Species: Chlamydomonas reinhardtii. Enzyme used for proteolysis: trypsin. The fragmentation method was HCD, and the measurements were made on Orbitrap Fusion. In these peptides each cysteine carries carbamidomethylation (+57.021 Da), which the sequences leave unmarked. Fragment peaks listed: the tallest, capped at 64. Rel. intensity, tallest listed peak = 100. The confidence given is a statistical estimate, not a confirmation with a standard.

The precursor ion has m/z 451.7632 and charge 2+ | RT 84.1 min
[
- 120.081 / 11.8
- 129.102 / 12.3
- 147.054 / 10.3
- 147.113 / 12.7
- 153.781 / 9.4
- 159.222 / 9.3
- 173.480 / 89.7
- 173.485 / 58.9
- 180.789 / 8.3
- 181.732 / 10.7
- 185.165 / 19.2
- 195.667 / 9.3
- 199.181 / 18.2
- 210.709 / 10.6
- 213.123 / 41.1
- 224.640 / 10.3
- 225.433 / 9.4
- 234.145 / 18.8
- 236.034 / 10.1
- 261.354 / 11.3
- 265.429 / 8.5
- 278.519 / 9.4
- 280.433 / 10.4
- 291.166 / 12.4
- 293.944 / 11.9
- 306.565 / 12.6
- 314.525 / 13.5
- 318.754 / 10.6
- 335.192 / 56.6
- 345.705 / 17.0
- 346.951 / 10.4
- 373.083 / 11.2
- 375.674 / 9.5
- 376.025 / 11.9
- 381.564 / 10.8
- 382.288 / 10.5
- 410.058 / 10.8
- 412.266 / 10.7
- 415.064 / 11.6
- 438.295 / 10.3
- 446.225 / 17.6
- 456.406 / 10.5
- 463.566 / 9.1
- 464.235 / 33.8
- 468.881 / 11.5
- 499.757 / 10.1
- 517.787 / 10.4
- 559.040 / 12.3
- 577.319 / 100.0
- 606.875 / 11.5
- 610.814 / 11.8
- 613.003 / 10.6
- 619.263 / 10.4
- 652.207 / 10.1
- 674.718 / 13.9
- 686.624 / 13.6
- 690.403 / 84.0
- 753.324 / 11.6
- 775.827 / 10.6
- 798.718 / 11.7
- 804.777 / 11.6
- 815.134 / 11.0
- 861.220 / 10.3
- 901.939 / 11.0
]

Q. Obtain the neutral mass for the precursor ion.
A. 901.512 Da [(m/z − 1.00728) × 2].

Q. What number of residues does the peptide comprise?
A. Residues: 8.

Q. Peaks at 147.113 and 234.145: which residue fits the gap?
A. Here the gap is 87.032, a match for serine (S) with its residue mass of 87.032.

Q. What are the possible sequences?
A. [Acetyl]-AVLLETSK - 0.99

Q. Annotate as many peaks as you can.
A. 129.102 [y1-H2O] | 147.113 [y1] | 213.123 [b2] | 234.145 [y2] | 335.192 [y3] | 345.705 [y6²⁺] | 446.225 [y4-H2O] | 464.235 [y4] | 577.319 [y5] | 690.403 [y6]

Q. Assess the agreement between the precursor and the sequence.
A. The calculated m/z equals 451.7633; accordingly, the error equals -0.2 ppm.

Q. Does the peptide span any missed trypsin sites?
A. No missed sites.

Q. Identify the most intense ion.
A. You are looking at y5 at m/z 577.319, which corresponds to the last 5 residues (LETSK), charge 1+.